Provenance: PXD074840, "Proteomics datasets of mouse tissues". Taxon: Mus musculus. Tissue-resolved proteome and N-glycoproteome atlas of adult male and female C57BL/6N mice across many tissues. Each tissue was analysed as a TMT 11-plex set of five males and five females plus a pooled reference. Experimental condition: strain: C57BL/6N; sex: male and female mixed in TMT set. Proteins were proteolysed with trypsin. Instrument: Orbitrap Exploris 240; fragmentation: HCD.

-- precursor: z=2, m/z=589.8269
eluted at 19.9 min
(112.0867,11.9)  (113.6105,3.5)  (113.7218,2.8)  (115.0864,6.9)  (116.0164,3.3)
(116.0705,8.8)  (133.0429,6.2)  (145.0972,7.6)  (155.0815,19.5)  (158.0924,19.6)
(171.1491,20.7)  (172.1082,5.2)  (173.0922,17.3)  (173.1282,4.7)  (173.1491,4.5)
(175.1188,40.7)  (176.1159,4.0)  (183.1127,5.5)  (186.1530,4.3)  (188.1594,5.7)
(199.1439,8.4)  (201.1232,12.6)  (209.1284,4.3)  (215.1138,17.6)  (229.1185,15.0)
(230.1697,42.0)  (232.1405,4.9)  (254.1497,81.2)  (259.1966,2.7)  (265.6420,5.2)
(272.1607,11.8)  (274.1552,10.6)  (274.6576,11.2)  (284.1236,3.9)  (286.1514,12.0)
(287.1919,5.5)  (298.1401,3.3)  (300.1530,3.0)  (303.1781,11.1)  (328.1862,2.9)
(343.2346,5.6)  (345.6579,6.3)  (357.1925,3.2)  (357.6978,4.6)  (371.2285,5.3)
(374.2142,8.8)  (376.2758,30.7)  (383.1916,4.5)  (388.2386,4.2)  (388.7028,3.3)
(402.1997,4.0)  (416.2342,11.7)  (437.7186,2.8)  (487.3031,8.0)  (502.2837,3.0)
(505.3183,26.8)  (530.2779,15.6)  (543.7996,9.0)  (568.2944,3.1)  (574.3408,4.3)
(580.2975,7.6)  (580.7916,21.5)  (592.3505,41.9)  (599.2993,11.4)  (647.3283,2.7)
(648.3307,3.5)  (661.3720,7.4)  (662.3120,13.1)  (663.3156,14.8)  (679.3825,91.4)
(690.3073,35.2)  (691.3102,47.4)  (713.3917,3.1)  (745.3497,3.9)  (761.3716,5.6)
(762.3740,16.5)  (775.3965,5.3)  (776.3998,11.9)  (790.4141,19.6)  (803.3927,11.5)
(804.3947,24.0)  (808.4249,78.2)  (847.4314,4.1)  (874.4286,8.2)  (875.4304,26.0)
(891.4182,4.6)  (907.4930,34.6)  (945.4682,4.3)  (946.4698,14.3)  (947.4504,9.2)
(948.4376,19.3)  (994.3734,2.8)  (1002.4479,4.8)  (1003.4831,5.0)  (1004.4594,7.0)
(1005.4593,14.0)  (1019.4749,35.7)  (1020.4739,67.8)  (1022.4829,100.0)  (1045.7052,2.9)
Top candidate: ATVVESSEK(+229.16), confident, 99%
Molecular formula: C47[13C]4H88N11[15N]O19 | Theoretical neutral mass: 1177.6393 Da | Bond coverage: 7 of 8 | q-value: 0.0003 | Taxon: Mus musculus | Measured neutral mass: 1177.639 Da | Order taken from the database: A1-T2
Peak identities: y1 (376.28), y2 (505.32), y3 (592.35), y4 (679.38), y5 (808.42), y6 (907.49), b2 (173.09), b3 (272.16), b4 (371.23), y2-H2O (487.30), y3-H2O (574.34), y4-H2O (661.37), y5-H2O (790.41), b2-H2O (155.08), b3-H2O (254.15), a2 (145.10), a4 (343.23), int VVE (328.19), cleaved tag (230.17)